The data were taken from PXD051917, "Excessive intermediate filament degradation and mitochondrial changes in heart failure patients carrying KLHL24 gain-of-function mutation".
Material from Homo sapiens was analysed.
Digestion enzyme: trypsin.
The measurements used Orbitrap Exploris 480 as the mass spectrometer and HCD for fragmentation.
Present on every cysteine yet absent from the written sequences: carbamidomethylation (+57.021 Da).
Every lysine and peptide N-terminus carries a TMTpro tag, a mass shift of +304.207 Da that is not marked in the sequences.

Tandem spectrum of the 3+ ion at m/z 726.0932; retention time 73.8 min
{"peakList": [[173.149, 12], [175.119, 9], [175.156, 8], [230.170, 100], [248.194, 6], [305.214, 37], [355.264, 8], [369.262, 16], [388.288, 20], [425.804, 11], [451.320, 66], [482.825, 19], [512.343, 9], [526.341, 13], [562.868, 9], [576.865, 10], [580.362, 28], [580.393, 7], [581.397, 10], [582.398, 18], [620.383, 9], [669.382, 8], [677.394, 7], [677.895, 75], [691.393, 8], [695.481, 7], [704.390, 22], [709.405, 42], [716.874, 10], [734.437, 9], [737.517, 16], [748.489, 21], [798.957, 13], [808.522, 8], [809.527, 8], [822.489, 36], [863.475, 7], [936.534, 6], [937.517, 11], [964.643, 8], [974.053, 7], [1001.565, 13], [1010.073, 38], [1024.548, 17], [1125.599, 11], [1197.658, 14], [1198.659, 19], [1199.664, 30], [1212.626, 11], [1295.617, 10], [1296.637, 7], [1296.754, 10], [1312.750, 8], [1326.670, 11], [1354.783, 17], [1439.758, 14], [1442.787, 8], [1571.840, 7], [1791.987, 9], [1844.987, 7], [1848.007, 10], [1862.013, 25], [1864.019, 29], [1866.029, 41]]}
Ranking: {"KLNSTSDIEEK": 0.99}
Formula: C76[13C]21H165N17[15N]6O31 | Calculated monoisotopic mass: 2175.2568 Da | Precursor mass error: +0.4 ppm | Cleavages seen: 10 of 10 | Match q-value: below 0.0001 | Protein match: Protein phosphatase 1 regulatory subunit 12B (PPP1R12B, O60237) | Position in protein: 501-511 | Protein's organism: Homo sapiens | Neutral mass: 2175.258 Da | Order taken from the database: none
Fragment matches:
451.320,y1 +K
580.362,y2 +E
709.405,y3 +E
822.489,y4 +I
937.517,y5 +D
1024.548,y6 +S
1125.599,y7 +T
1212.626,y8 +S
1326.670,y9 +N
1439.758,y10 +L
737.517,b1 +K
369.262,b1 2+
425.804,b2 2+ +L
964.643,b3 +N
482.825,b3 2+
526.341,b4 2+ +S
576.865,b5 2+ +T
620.383,b6 2+ +S
1354.783,b7 +D
677.895,b7 2+
734.437,b8 2+ +I
798.957,b9 2+ +E
863.475,b10 2+ +E
691.393,y3-H2O
669.382,b7-NH3 2+
305.214,whole tag